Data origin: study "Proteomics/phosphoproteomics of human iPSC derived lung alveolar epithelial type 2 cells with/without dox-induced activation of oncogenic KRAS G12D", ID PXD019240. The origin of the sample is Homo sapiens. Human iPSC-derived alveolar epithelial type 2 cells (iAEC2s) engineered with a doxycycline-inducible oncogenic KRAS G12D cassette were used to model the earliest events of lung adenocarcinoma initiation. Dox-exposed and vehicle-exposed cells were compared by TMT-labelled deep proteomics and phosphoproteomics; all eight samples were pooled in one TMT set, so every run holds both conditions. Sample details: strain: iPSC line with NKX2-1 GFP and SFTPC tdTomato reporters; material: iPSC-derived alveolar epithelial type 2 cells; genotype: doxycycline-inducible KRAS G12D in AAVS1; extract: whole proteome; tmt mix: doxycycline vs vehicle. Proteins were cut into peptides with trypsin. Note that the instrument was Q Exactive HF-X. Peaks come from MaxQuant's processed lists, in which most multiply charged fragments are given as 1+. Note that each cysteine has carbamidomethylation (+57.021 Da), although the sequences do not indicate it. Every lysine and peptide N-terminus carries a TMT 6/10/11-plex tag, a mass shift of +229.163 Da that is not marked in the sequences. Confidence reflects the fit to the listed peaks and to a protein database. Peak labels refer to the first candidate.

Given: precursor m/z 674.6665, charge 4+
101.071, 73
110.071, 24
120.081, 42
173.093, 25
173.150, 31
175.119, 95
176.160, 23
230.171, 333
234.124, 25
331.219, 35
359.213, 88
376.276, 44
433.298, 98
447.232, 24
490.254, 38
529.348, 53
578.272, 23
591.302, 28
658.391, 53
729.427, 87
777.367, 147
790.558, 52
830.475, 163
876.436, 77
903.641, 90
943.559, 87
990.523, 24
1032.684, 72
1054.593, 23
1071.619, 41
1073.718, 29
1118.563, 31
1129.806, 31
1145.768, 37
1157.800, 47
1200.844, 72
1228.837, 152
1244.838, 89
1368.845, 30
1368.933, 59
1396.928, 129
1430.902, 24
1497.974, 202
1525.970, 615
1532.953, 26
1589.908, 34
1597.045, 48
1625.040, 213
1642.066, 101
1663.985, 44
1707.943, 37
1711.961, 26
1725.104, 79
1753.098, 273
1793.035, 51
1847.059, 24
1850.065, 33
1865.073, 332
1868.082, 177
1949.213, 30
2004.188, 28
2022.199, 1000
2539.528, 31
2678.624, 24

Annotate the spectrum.
- y1 +R, 175.119
- y4 +QLL, 529.348
- y5 +E, 658.391
- y6 +A, 729.427
- y7 +T, 830.475
- y8 +I, 943.559
- y9 +Q, 1071.619
- b4, 1157.800
- b5 +A, 1228.837
- b7 +PA, 1396.928
- b8 +E, 1525.970
- b9 +V, 1625.040
- b10 +Q, 1753.098
- y9-NH3, 1054.593
- b12-H2O, 1949.213
- a4, 1129.806
- a5, 1200.844
- a7, 1368.933
- a8, 1497.974
- a9, 1597.045
- a10, 1725.104
- imm Q, 101.071
- tag ion, 230.171

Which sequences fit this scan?
VKNKAPAEVQITAEQLLR
P(correct): 0.99

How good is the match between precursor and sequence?
The deviation from the calculated m/z of 674.6664 is +0.2 ppm.

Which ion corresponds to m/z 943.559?
m/z 943.559 represents y8, namely the last 8 residues (ITAEQLLR), charge 1+.

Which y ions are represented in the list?
y1, y4, y5, y6, y7, y8 and y9.